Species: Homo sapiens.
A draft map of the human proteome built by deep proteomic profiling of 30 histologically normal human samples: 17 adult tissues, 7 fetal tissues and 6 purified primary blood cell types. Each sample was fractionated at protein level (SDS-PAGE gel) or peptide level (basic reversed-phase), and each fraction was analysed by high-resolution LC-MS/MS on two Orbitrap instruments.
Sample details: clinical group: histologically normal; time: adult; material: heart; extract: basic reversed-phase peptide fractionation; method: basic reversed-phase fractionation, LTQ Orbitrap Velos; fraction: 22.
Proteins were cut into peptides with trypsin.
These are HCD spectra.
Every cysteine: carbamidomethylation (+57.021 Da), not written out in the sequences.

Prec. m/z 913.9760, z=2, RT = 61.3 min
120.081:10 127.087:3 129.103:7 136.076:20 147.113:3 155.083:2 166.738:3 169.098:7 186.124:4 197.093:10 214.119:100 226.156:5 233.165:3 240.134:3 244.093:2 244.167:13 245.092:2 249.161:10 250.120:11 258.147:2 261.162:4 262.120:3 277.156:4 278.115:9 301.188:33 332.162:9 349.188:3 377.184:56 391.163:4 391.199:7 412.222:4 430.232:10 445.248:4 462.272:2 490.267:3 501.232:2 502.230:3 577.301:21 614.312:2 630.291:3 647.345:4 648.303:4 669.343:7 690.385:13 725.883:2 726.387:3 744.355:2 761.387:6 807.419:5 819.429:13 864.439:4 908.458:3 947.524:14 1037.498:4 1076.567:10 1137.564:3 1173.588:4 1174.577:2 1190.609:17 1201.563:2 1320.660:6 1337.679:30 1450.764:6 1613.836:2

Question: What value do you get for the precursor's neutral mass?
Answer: That works out to 1825.937 Da: (m/z − 1.00728) × 2.

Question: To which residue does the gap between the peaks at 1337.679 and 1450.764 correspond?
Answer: The gap comes to 113.085. The residue that fits is leucine or isoleucine (L/I), residue mass 113.084.

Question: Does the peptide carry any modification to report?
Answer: Negative.

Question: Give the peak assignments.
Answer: {"147.113": "y1 +K", "244.167": "y2 +P", "301.188": "y3 +G", "430.232": "y4 +E", "577.301": "y5 +F", "690.385": "y6 +I", "819.429": "y7 +E", "947.524": "y8 +K", "1076.567": "y9 +E", "1190.609": "y10 +N", "1337.679": "y11 +F", "669.343": "y11++", "1450.764": "y12 +I", "725.883": "y12++", "1613.836": "y13 +Y", "807.419": "y13++", "864.439": "y14++ +N", "214.119": "b2 +VN", "377.184": "b3 +Y", "490.267": "b4 +I", "1137.564": "b9", "129.103": "y1-H2O", "226.156": "y2-H2O", "412.222": "y4-H2O", "1173.588": "y10-NH3", "1320.660": "y11-NH3", "197.093": "b2-NH3", "186.124": "a2", "349.188": "a3", "462.272": "a4", "127.087": "int GP-CO", "155.083": "int GP", "233.165": "int IF-CO", "240.134": "int EK-H2O", "244.093": "int NE", "249.161": "int YI-CO", "250.120": "int NY-CO", "258.147": "int EK", "261.162": "int IF", "262.120": "int FN", "277.156": "int YI", "278.115": "int NY", "391.163": "int FNE", "391.199": "int NYI", "501.232": "int NEKE", "120.081": "imm. F", "136.076": "imm. Y", "726.387": "y12++ iso1"}

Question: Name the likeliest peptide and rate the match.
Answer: VNYIFNEKEIFEGPK (almost certain, 99%)

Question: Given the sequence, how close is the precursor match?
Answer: m/z calculated: 913.9698. Resulting error: +6.8 ppm.

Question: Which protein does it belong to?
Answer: Myomesin-1 (MYOM1, P52179), residues 1275 to 1289.